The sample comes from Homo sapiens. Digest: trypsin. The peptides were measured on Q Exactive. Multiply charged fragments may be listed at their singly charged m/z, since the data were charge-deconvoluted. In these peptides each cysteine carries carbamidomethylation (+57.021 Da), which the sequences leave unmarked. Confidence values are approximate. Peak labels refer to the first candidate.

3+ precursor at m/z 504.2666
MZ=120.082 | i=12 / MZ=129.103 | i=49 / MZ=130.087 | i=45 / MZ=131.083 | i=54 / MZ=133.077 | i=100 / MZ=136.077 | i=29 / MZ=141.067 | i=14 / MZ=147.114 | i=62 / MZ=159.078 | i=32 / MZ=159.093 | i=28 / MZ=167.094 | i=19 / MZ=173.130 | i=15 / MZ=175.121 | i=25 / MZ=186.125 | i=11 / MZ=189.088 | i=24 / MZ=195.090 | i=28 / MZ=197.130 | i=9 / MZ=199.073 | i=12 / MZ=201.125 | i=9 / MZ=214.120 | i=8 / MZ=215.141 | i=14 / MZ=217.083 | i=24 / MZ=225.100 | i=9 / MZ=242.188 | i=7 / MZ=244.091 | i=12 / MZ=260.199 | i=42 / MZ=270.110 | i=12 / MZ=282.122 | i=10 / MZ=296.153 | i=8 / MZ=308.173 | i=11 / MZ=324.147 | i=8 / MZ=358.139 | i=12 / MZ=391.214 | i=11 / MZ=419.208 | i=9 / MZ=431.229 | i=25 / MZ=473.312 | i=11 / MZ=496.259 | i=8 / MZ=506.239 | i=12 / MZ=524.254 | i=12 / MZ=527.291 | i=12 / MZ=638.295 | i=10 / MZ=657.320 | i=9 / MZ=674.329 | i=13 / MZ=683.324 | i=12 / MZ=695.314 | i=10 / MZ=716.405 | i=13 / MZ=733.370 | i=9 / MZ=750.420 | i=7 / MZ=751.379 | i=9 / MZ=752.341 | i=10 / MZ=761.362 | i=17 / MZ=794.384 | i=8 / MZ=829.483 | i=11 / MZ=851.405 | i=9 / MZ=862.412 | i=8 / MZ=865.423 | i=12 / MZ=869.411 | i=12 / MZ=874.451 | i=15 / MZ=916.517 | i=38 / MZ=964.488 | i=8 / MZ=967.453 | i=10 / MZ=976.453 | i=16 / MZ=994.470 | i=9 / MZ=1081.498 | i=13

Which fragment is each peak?
y1-H2O: 129.10
y1-NH3: 130.09
a2: 131.08
b2-H2O: 141.07
y1: 147.11
b2: 159.08
y2-H2O: 242.19
y2: 260.20
b3-H2O: 270.11
internal GHS: 282.12
internal LGH: 308.17
internal NEN: 358.14
y4: 473.31
y9 2+: 527.29
b13-NH3 2+: 674.33
y6: 716.41
y7: 829.48
y8: 916.52

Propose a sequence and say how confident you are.
* ASELGHSLNENVLK 0.99

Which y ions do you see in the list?
y1, y2, y4, y6, y7, y8 and y9.

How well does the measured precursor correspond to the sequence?
The error is -0.5 ppm relative to the theoretical m/z of 504.2669.

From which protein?
ADP-ribosylation factor GTPase-activating protein 1 (ARFGAP1, Q8N6T3), residues 240 to 253.